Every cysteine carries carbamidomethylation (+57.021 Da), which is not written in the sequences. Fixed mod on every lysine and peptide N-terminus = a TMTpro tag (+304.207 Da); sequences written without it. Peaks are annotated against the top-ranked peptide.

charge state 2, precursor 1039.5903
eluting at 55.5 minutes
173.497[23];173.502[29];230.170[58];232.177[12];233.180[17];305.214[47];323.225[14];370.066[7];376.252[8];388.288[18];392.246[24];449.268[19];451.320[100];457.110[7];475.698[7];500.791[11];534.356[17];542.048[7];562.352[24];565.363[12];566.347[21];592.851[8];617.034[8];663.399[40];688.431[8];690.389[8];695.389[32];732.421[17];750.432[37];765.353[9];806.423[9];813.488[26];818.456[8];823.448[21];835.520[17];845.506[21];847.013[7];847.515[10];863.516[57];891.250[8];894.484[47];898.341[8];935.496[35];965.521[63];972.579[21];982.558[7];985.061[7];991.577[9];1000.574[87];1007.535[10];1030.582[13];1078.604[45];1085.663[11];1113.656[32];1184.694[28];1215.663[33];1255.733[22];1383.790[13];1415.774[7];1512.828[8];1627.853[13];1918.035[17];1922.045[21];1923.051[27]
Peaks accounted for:
| m/z | ion |
|---|---|
| 451.320 | y1 +K |
| 566.347 | y2 +D |
| 695.389 | y3 +E |
| 823.448 | y4 +Q |
| 894.484 | y5 +A |
| 965.521 | y6 +A |
| 1078.604 | y7 +L |
| 1215.663 | y8 +H |
| 1415.774 | y10 +SL |
| 392.246 | b1 +S |
| 449.268 | b2 +G |
| 562.352 | b3 +L |
| 663.399 | b4 +T |
| 750.432 | b5 +S |
| 863.516 | b6 +L |
| 1000.574 | b7 +H |
| 500.791 | b7 2+ |
| 1113.656 | b8 +L |
| 1184.694 | b9 +A |
| 592.851 | b9 2+ |
| 1255.733 | b10 +A |
| 1383.790 | b11 +Q |
| 1512.828 | b12 +E |
| 1627.853 | b13 +D |
| 806.423 | y4-NH3 |
| 732.421 | b5-H2O |
| 845.506 | b6-H2O |
| 982.558 | b7-H2O |
| 534.356 | a3 |
| 835.520 | a6 |
| 972.579 | a7 |
| 1085.663 | a8 |
| 1030.582 | precursor-H2O 2+ |
| 305.214 | whole tag |
Best candidate: SGLTSLHLAAQEDK
Confidence: almost certain
Formula: C78[13C]14H154N20[15N]4O29
Precursor error: -0.2 ppm
Explained intensity: 69%
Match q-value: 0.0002
Source protein: Ankyrin 2 (Ank2, F1M5N3)
Species: Rattus norvegicus
Neutral mass: 2077.166 Da
Order not shown by the fragments: none

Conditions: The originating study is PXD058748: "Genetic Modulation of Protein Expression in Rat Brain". The sample under study is from Rattus norvegicus. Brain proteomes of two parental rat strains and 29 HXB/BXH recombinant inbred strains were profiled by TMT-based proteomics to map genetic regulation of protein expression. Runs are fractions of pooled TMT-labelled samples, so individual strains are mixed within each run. Recorded for this sample: material: whole brain. The protease here was trypsin. Spectra from Orbitrap Fusion, fragmentation method HCD.